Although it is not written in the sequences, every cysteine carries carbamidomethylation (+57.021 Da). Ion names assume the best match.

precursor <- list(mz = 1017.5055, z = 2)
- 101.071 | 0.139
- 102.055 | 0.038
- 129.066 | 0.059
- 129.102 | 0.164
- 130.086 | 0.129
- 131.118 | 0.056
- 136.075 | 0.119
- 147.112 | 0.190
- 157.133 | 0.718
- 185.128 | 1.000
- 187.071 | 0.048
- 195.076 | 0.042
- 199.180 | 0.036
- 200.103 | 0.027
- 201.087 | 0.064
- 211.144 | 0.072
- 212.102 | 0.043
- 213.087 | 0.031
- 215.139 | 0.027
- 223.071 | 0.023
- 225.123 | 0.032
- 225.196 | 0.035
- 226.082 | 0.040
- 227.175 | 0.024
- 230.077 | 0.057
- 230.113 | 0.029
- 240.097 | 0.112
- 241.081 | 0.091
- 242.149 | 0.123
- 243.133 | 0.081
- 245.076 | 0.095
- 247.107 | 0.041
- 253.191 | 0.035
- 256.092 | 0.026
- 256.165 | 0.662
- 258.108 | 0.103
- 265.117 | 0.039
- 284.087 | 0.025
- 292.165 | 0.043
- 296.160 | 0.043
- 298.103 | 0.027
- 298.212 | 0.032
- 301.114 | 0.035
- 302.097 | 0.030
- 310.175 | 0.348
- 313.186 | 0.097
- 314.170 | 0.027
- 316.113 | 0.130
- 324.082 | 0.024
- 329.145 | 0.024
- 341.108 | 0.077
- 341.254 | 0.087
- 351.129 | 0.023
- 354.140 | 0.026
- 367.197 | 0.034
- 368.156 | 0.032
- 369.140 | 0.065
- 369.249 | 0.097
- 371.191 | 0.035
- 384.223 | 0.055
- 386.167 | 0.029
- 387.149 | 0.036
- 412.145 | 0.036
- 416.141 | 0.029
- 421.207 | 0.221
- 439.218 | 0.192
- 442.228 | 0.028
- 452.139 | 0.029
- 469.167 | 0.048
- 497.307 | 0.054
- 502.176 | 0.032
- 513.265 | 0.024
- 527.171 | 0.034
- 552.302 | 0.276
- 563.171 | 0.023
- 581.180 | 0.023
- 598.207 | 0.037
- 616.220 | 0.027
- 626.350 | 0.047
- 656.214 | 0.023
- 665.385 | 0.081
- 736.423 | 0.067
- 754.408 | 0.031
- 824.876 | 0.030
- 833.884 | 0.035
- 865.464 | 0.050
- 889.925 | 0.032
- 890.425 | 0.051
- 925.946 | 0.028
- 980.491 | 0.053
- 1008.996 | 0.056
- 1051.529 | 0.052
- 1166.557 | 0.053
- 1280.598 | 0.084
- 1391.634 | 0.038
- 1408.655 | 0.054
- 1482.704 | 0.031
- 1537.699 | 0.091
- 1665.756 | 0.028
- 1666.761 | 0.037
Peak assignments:
101.071  immonium Q
102.055  immonium E
129.102  y1-H2O
130.086  y1-NH3
136.075  immonium Y
147.112  y1
157.133  a2
185.128  b2
187.071  internal DA
199.180  internal II-CO
201.087  internal EA
215.139  internal IE-CO
225.123  internal IE-H2O
227.175  internal II
230.077  internal ND
230.113  internal QE-CO
240.097  internal QE-H2O
242.149  internal LQ
243.133  internal IE
245.076  internal DE
256.165  b3
258.108  internal QE
292.165  y2-H2O
296.160  internal EAI-H2O
298.103  internal ADE-H2O
298.212  internal LAL
301.114  internal NDA
302.097  internal DAD
310.175  y2
313.186  internal ALQ
314.170  internal EAI
316.113  internal ADE
341.254  a4
368.156  internal QEQ-H2O
369.249  b4
371.191  internal LQE
386.167  internal QEQ
387.149  internal ADEA
416.141  internal NDAD
421.207  y3-H2O
439.218  y3
442.228  internal ALQE
497.307  b5
552.302  y4
626.350  b6
665.385  y5
736.423  y6
754.408  b7
824.876  y14-NH3²⁺
865.464  y7
889.925  y15²⁺
890.425  y15²⁺ M+1
980.491  y8
1008.996  p-NH3²⁺
1051.529  y9
1166.557  y10
1280.598  y11
1391.634  y12-NH3
1408.655  y12
1482.704  b14
1537.699  y13
1665.756  y14
1666.761  y14 M+1
Best hit: ALALQEQNDADEAIIEYK, probability 99%
Chemical formula: C88H140N22O33
Theoretical neutral mass: 2032.9953 Da
Mass error: +0.6 ppm
Intensity explained: 83%
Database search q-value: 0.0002
Taxon: Brugia malayi
Observed mass: 2032.996 Da
Residues the ladder does not order: A1-L2

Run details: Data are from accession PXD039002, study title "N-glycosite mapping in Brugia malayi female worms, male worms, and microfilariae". Origin (species): Brugia malayi. Worm lysis in SDS/DTT, FASP trypsin digestion, optional Fbs1-GYR N-glycopeptide enrichment, PNGase F deglycosylation in 18O water; nanoLC C18 (Aurora 25 cm) 180 min gradient, Q Exactive, top-10 stepped-energy HCD, technical triplicates. Sample details: material: microfilariae; time: microfilariae; treatment: PNGase F deglycosylation in 18O water; extract: total tryptic peptides (no enrichment). Enzyme used for proteolysis: trypsin. Acquired on Q Exactive with HCD.